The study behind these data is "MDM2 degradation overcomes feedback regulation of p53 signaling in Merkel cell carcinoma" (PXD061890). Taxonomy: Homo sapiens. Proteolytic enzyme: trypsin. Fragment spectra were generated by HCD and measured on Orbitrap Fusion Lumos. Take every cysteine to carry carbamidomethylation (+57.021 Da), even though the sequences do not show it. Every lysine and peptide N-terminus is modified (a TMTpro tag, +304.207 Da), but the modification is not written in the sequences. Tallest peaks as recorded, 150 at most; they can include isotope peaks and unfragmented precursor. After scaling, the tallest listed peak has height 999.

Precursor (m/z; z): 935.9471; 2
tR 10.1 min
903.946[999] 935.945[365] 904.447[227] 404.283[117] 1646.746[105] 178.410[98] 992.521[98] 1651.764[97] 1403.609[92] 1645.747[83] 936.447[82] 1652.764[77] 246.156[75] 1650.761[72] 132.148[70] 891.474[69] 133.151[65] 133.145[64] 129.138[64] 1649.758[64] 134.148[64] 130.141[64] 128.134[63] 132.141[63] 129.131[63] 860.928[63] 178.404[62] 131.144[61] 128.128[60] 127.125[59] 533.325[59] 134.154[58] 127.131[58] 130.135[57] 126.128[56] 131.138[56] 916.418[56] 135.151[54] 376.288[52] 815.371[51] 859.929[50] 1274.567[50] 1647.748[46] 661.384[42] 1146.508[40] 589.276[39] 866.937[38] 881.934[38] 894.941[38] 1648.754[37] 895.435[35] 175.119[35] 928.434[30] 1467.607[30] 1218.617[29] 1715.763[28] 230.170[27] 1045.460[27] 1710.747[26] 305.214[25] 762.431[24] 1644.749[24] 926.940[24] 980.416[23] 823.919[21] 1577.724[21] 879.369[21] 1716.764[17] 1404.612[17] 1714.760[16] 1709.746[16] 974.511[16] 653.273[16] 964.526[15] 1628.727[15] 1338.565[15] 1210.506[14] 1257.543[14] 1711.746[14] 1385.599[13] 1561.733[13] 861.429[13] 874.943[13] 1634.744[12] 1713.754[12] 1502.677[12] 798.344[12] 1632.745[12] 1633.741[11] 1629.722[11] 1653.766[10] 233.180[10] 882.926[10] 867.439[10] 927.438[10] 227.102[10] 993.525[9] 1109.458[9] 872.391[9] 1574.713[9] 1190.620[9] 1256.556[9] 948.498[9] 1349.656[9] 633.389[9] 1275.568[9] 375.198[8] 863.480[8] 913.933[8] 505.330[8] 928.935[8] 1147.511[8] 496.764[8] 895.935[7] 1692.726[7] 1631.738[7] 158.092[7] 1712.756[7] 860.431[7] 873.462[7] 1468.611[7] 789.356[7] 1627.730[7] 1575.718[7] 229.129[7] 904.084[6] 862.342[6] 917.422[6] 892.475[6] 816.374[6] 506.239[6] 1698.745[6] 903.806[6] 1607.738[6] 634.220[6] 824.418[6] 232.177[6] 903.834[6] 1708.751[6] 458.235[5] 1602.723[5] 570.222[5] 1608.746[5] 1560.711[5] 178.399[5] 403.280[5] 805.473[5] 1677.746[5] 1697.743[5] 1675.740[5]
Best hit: VEQTETPEM(ox)MEAR
Estimated confidence: 50%
Other candidates: VEQTETPEMM(ox)EAR (prob. 50%)
The site of the modification is ambiguous.
From protein: DNA mismatch repair protein Msh6 (MSH6, P52701); Residues: 483-495; Taxon: Homo sapiens; Measured neutral mass: 1869.880 Da
Peak labels, taking the likeliest candidate:
- 175.119: y1+
- 246.156: y2+
- 375.198: y3+
- 506.239: y4+
- 653.273: y5+
- 879.369: y7+
- 980.416: y8+
- 1109.458: y9+
- 1210.506: y10+
- 1338.565: y11+
- 1467.607: y12+
- 404.283: b1+
- 533.325: b2+
- 661.384: b3+
- 762.431: b4+
- 891.474: b5+
- 992.521: b6+
- 1218.617: b8+
- 158.092: y1-NH3+
- 229.129: y2-NH3+
- 589.276: y5-CH4SO+
- 815.371: y7-CH4SO+
- 862.342: y7-NH3+
- 916.418: y8-CH4SO+
- 1045.460: y9-CH4SO+
- 1146.508: y10-CH4SO+
- 1274.567: y11-CH4SO+
- 1403.609: y12-CH4SO+
- 873.462: b5-H2O+
- 974.511: b6-H2O+
- 1561.733: b11-CH4SO+
- 376.288: a1+
- 505.330: a2+
- 633.389: a3+
- 863.480: a5+
- 964.526: a6+
- 1190.620: a8+
- 903.946: prec-CH4SO++
- 926.940: prec-H2O++
- 935.945: prec++
- 634.220: int PEM(ox)ME
- 305.214: cleaved tag
- 126.128: tag reporter
- 127.125: tag reporter
- 127.131: tag reporter
- 128.128: tag reporter
- 128.134: tag reporter
- 129.131: tag reporter
- 129.138: tag reporter
- 130.135: tag reporter
- 130.141: tag reporter
- 131.138: tag reporter
- 131.144: tag reporter
- 132.141: tag reporter
- 132.148: tag reporter
- 133.145: tag reporter
- 133.151: tag reporter
- 134.148: tag reporter
- 134.154: tag reporter
- 135.151: tag reporter
- 816.374: y7-CH4SO+ iso1
- 892.475: b5+ iso1
- 904.447: prec-CH4SO++ iso1
- 917.422: y8-CH4SO+ iso1
- 927.438: prec-H2O++ iso1
- 936.447: prec++ iso1
- 993.525: b6+ iso1
- 1147.511: y10-CH4SO+ iso1
- 1275.568: y11-CH4SO+ iso1
- 1404.612: y12-CH4SO+ iso1
- 1468.611: y12+ iso1